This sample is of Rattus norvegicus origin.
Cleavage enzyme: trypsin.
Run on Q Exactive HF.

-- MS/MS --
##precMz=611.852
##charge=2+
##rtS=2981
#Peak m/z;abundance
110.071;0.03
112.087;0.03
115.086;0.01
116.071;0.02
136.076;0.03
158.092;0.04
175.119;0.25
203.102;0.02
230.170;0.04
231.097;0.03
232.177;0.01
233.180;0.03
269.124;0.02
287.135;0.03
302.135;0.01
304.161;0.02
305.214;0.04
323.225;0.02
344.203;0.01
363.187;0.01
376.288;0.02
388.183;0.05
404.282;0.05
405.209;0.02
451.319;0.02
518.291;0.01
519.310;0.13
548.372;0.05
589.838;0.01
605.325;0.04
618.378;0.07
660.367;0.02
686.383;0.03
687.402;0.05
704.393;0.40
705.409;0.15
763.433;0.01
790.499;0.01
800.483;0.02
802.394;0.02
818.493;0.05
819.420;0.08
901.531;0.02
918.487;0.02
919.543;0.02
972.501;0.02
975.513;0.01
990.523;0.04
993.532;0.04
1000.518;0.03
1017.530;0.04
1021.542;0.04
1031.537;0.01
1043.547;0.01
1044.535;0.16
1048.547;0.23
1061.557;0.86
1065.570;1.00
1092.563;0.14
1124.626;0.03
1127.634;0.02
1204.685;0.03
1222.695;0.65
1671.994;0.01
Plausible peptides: {"(+304.21)-VDVSLTER": 0.99}
PTMs: a TMTpro tag on the N-terminus
Chemical formula: C46[13C]7H92N12[15N]2O18
Bonds covered: 7 of 7
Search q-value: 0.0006
Annotation: 175.119 -> y1, 304.161 -> y2, 405.209 -> y3, 518.291 -> y4, 605.325 -> y5, 704.393 -> y6, 819.420 -> y7, 404.282 -> b1, 519.310 -> b2, 618.378 -> b3, 705.409 -> b4, 818.493 -> b5, 919.543 -> b6, 158.092 -> y1-NH3, 287.135 -> y2-NH3, 388.183 -> y3-NH3, 686.383 -> y6-H2O, 802.394 -> y7-NH3, 687.402 -> b4-H2O, 800.483 -> b5-H2O, 901.531 -> b6-H2O, 376.288 -> a1, 790.499 -> a5, 1222.695 -> p, 302.135 -> internal DVS, 112.087 -> immonium R-NH3, 305.214 -> cleaved tag